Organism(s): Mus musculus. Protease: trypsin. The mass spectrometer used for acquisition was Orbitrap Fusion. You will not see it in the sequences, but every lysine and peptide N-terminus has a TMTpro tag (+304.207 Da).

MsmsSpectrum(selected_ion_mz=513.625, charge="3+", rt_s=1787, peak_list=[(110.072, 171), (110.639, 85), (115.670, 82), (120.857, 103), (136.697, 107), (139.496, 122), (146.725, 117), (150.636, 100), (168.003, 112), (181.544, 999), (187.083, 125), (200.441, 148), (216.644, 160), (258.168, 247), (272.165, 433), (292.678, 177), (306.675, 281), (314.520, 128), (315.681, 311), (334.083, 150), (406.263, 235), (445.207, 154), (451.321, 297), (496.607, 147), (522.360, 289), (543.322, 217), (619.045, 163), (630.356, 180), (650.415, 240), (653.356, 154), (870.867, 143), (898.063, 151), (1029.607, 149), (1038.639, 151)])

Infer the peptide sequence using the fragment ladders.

The uncharged mass of the precursor at m/z 513.625 (3+) is 1537.853 Da.

y ladder, read from the C-terminal end, beginning with water plus a proton (19.018):
y1 451.321: +432.303 = K(+304.21)
y2 522.360: +71.039 = A
y3 650.415: +128.055 = Q
The whole peptide (MH+) lies 888.45 above the last y ion, matching residues left unassigned

The b ions, taken from the N-terminus, build up from a proton (1.007):
b1 406.263: +405.256 = T with the terminal +304.21
b2 543.322: +137.059 = H
b3 630.356: +87.034 = S

Across the two ladders, b 630.356 to the complement of y 650.415: 259.10 = a gap (could be C + R, or M + Q, in either order)

From these steps alone: THS(259.10 Da)QAK.

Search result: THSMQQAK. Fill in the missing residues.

259.10 = MQ (calculated 259.099)
Its calculated mass is 1537.853 Da, and the precursor gives 1537.853.

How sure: high
Fragment ions: 272.165 b2^2 | 315.681 b3^2 | 451.321 y1 | 522.360 y2 | 306.675 b3-H2O^2 | 650.415 y3 | 406.263 b1 | 543.322 b2 | 630.356 b3 | 110.072 imm(H)